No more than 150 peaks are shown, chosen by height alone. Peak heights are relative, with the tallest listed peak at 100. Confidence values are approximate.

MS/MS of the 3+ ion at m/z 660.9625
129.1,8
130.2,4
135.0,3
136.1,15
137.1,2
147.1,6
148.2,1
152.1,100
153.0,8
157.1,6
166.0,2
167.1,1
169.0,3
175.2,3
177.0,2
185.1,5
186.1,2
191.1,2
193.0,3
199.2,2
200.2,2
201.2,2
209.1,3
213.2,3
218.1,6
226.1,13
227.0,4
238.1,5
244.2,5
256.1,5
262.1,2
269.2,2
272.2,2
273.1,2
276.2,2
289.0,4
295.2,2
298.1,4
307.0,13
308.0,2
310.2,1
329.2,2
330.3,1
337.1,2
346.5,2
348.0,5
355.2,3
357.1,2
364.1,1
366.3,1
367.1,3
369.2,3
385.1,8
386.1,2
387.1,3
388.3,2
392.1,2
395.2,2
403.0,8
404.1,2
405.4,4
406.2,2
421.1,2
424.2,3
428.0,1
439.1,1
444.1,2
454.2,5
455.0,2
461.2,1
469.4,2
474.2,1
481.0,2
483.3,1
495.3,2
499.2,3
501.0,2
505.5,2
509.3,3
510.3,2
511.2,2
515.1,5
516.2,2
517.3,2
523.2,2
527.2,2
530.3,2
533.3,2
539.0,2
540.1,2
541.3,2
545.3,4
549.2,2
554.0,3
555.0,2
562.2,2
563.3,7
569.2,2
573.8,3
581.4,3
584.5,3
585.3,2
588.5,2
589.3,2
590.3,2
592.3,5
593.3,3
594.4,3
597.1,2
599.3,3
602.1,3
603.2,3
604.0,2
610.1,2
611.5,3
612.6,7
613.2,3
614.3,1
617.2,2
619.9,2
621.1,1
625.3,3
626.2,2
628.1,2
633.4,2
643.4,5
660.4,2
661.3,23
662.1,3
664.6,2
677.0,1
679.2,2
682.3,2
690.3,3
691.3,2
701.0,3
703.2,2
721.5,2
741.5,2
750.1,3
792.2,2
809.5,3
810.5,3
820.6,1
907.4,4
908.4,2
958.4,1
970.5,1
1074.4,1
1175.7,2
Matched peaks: 147.1 y1 +K, 218.1 y2 +A, 682.3 y6, 907.4 y8 +PK, 185.1 b2 +SP, 256.1 b3 +A, 385.1 b4 +E, 329.2 y3-18, 809.5 y8-98, 238.1 b3-18, 424.2 b9-98^2, 157.1 a2, 386.1 b4 13C, 908.4 y8 13C
Best hit: SPAEPKS[+79.9663]PAEPKS[+79.9663]PAEAK - near certain
PTMs: phosphorylation on S7 and phosphorylation on S13 | Chemical formula: C79H131N21O34P2 | Precursor error: +0.7 ppm | Share of listed intensity explained: 11% | Bond coverage: 7 of 17 | From protein: Neurofilament heavy polypeptide (Nefh, P19246) | Taxon: Mus musculus | Observed mass: 1979.866 Da

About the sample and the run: The material is from Mus musculus. Which instrument? Orbitrap Fusion Lumos. Low-resolution MS/MS; allow 0.5 m/z on fragment masses.